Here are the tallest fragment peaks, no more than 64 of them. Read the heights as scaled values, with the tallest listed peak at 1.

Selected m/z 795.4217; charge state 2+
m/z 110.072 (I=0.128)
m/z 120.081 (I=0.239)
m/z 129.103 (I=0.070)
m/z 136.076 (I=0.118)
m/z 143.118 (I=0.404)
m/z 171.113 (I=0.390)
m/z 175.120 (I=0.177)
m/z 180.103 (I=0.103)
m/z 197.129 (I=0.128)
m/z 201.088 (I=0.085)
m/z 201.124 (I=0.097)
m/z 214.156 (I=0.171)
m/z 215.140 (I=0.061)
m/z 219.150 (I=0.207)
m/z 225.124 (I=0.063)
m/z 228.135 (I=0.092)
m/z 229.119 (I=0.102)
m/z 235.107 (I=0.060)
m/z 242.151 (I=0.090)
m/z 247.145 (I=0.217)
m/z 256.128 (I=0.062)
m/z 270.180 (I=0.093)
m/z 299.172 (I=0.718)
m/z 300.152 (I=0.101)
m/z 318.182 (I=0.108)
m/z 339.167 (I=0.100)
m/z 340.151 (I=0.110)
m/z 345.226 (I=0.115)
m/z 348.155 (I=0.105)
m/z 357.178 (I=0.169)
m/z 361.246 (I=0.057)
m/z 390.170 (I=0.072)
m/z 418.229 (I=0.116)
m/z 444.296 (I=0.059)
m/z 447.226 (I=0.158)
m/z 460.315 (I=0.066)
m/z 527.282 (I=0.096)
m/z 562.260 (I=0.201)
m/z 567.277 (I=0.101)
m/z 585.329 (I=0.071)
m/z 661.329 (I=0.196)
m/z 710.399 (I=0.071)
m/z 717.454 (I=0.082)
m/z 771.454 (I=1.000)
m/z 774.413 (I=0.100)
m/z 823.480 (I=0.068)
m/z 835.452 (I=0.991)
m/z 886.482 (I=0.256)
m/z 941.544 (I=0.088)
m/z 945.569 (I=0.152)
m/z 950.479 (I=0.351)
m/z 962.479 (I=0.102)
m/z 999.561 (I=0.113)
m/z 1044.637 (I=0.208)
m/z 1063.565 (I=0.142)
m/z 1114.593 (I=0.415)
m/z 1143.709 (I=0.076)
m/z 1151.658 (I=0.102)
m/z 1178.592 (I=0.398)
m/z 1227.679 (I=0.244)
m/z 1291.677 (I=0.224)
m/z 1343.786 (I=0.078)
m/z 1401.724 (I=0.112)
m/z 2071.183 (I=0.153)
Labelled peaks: 120.08 F immonium | 143.12 a(2) | 171.11 b(2) | 175.12 y(1) | 270.18 VGL internal | 299.17 b(3) | 345.23 y(3) | 357.18 QID internal | 418.23 y(7)(2+) | 444.30 y(4) | 527.28 b(5) | 771.45 y(7)-CH4SO | 835.45 y(7) | 886.48 y(8)-CH4SO | 950.48 y(8) | 999.56 y(9)-CH4SO | 1063.57 y(9) | 1114.59 y(10)-CH4SO | 1178.59 y(10) | 1227.68 y(11)-CH4SO | 1291.68 y(11) | 1401.72 y(12)-H2O
Putative IDs: {"AVQIDIDPFM[Oxidation]VGLR": "99%"}
Modified residues: oxidation on M10
Formula: C71H116N18O21S
Calculated monoisotopic mass: 1588.8283 Da
Precursor error: +0.3 ppm
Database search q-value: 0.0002
Protein match: Thiamine pyrophosphate-containing protein YdaP (ydaP, A0ABY3YWH3)
Organism: Streptomyces rimosus

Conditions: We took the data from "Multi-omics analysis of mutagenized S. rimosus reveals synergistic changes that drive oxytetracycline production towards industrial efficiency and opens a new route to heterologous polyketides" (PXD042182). The material is from Streptomyces rimosus subsp. rimosus. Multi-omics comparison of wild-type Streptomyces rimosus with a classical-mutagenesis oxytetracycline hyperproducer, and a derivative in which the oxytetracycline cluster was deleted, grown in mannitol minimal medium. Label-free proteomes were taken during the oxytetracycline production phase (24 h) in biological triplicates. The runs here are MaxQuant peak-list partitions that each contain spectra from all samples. The sample: material: cells. Protease: trypsin. MS/MS acquired on Q Exactive HF. Where isotope peaks gave a fragment's charge, it was converted to its singly charged m/z.